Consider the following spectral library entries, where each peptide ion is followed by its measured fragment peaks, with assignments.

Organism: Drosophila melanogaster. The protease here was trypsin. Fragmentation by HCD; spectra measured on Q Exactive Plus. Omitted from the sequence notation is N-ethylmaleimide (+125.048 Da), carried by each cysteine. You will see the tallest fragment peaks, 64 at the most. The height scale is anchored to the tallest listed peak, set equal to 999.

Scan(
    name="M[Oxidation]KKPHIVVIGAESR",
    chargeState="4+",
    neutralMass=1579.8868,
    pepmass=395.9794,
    masses=np.array([110.072, 112.087, 113.071, 120.081, 128.107, 129.066, 129.102, 130.086, 136.076, 147.113, 158.093, 161.075, 175.119, 185.165, 187.095, 189.070, 213.160, 221.961, 231.620, 245.124, 251.150, 258.145, 260.106, 262.151, 278.023, 296.035, 319.676, 340.024, 346.208, 362.220, 369.261, 373.183, 376.217, 379.756, 391.194, 393.753, 403.242, 411.755, 418.241, 420.758, 425.752, 429.290, 443.287, 452.776, 454.264, 459.293, 461.290, 462.231, 475.287, 498.304, 501.241, 503.799, 517.831, 519.253, 531.325, 546.342, 560.339, 578.269, 581.341, 599.353, 602.363, 603.293, 690.324, 728.393]),
    heights=np.array([106, 44, 169, 94, 56, 96, 226, 53, 114, 128, 85, 93, 259, 144, 106, 125, 70, 49, 79, 80, 47, 48, 69, 667, 69, 74, 44, 68, 144, 151, 101, 152, 121, 53, 621, 98, 49, 233, 166, 46, 619, 47, 180, 48, 55, 180, 304, 212, 999, 123, 87, 71, 52, 972, 99, 50, 170, 92, 80, 57, 193, 76, 59, 95]),
    annotation=["imm. H", "imm. R-NH3", "", "", "", "int. GA", "", "", "", "", "y1-NH3", "", "y1", "int. IV-CO", "y3-H2O++", "", "int. IV", "", "y4++", "y2-NH3", "int. HI", "", "", "y2", "", "", "b5++", "", "", "", "", "y3-H2O", "b6++", "", "y3", "", "", "", "", "", "b7++", "", "", "", "", "", "", "y4", "b8++", "", "y5-H2O", "", "", "y5", "", "int. PHIVV", "b10++", "", "", "", "", "", "", ""]
)
Match probability: 0.99

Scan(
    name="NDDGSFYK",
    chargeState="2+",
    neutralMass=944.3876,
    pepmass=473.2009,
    masses=np.array([70.030, 70.066, 72.082, 74.061, 84.045, 84.081, 86.097, 87.056, 88.040, 97.169, 101.072, 102.056, 110.072, 120.081, 129.102, 130.086, 136.076, 145.097, 147.113, 173.092, 175.119, 184.072, 184.108, 185.056, 201.124, 202.083, 209.093, 213.051, 224.554, 226.119, 227.103, 229.119, 230.077, 231.098, 244.129, 244.166, 303.178, 310.176, 311.052, 355.161, 373.172, 415.760, 416.196, 420.753, 426.165, 432.223, 440.244, 454.210, 455.273, 456.176, 456.257, 457.245, 460.288, 464.269, 545.308, 551.277, 573.372, 601.298, 673.364, 702.415, 716.325, 719.372, 831.359, 841.341]),
    heights=np.array([67, 261, 320, 182, 158, 386, 703, 417, 522, 187, 73, 64, 138, 132, 999, 181, 137, 150, 390, 255, 389, 122, 76, 85, 148, 159, 177, 64, 79, 453, 65, 65, 148, 69, 246, 500, 71, 185, 66, 136, 270, 166, 235, 75, 73, 63, 78, 128, 123, 90, 78, 91, 358, 142, 83, 68, 544, 223, 144, 803, 201, 90, 120, 68]),
    annotation=["", "", "", "", "", "imm. K-NH3", "", "a1", "imm. D", "", "", "", "", "imm. F", "y1-H2O", "y1-NH3", "imm. Y", "", "y1", "", "", "", "", "", "", "a2", "", "b2-NH3", "", "", "", "", "b2", "", "", "", "", "y2", "", "", "", "", "", "", "", "", "", "", "", "", "", "y3", "", "", "", "", "", "y5", "", "", "y6", "", "y7", ""]
)
Match probability: 0.99

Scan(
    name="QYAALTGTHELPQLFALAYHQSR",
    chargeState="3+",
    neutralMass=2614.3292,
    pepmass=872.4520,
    masses=np.array([226.119, 245.129, 247.108, 262.151, 264.134, 292.129, 339.203, 346.140, 363.166, 381.189, 390.209, 416.194, 417.177, 434.204, 437.731, 473.249, 527.268, 527.754, 538.263, 547.286, 572.353, 584.291, 639.309, 690.331, 696.848, 705.854, 715.881, 748.398, 753.393, 753.889, 761.369, 775.409, 826.927, 835.928, 860.777, 862.433, 862.952, 866.446, 868.102, 874.092, 874.455, 894.471, 905.470, 945.490, 956.499, 984.508, 1029.505, 1035.034, 1054.502, 1055.480, 1091.574, 1092.561, 1127.090, 1150.077, 1162.612, 1167.583, 1168.563, 1185.587, 1205.644, 1342.729, 1393.676, 1430.752, 1506.767, 1543.839]),
    heights=np.array([326, 102, 224, 103, 578, 368, 269, 350, 261, 164, 180, 119, 396, 229, 201, 115, 512, 229, 171, 179, 109, 223, 249, 773, 269, 162, 367, 101, 221, 232, 934, 128, 118, 103, 127, 112, 125, 612, 136, 183, 800, 143, 268, 924, 116, 358, 182, 568, 106, 121, 337, 999, 300, 104, 635, 179, 664, 312, 316, 111, 240, 898, 191, 127]),
    annotation=["int. PQ", "", "", "y2", "y4++", "b2", "int. LPQ", "b3-NH3", "b3", "y6++", "y3", "b4-H2O", "b4-NH3", "b4", "y7++", "y8++", "y4", "b10-H2O++", "", "b5", "", "b11-H2O++", "", "y5", "b13-H2O++", "b13++", "y12++", "", "b14-H2O++", "b14-NH3++", "y6", "y21+++", "b15-H2O++", "b15++", "", "", "", "precursor-H2O+++", "", "", "y7", "", "y15++", "y8", "", "y17++", "", "y18++", "b10-H2O", "b10-NH3", "y19++", "y9", "y20++", "", "y21++", "b11-H2O", "b11-NH3", "b11", "y10", "", "b13-NH3", "y12", "b14-NH3", "y13"]
)
Match probability: 0.99

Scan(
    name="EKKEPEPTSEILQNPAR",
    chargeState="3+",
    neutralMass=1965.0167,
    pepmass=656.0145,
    masses=np.array([147.113, 171.113, 175.119, 199.108, 212.103, 217.082, 227.103, 230.114, 240.134, 242.150, 293.159, 343.209, 349.701, 362.187, 410.715, 415.181, 452.232, 457.252, 461.238, 470.243, 495.749, 497.273, 504.754, 515.282, 528.267, 542.776, 555.277, 560.273, 568.286, 569.275, 578.280, 585.311, 608.308, 611.820, 613.329, 616.812, 620.825, 625.817, 634.822, 644.007, 644.338, 650.010, 663.357, 682.359, 691.365, 698.394, 705.354, 723.366, 741.378, 755.396, 803.408, 811.479, 854.946, 921.464, 940.525, 982.485, 1027.553, 1081.552, 1128.596, 1137.541, 1155.555, 1225.658, 1250.624, 1268.640]),
    heights=np.array([53, 52, 88, 117, 46, 62, 121, 151, 109, 80, 56, 301, 74, 55, 50, 51, 54, 589, 119, 43, 51, 93, 59, 73, 67, 88, 54, 100, 99, 267, 224, 891, 49, 84, 181, 42, 173, 183, 158, 60, 103, 181, 42, 72, 77, 999, 45, 161, 158, 41, 45, 363, 59, 44, 155, 48, 344, 160, 91, 101, 129, 67, 57, 54]),
    annotation=["", "int. PT-CO", "y1", "int. PT", "int. NP", "int. SE", "int. EP", "", "b2-H2O", "int. LQ", "y5++", "y3", "y6++", "b6-H2O++", "b7-H2O++", "int. EPTS", "", "y4", "b8-H2O++", "b8++", "", "b4-H2O", "b9-H2O++", "b4", "int. PTSEI", "", "", "", "y5-NH3", "b10-H2O++", "b10++", "y5", "", "", "y11++", "", "", "b11-H2O++", "b11++", "", "", "precursor-H2O+++", "", "b12-H2O++", "b12++", "y6", "", "b6-H2O", "b6", "b13++", "b14-H2O++", "y7", "y15++", "b8-H2O", "y8", "", "y9", "", "y10", "b10-H2O", "b10", "y11", "b11-H2O", "b11"]
)
Match probability: 0.99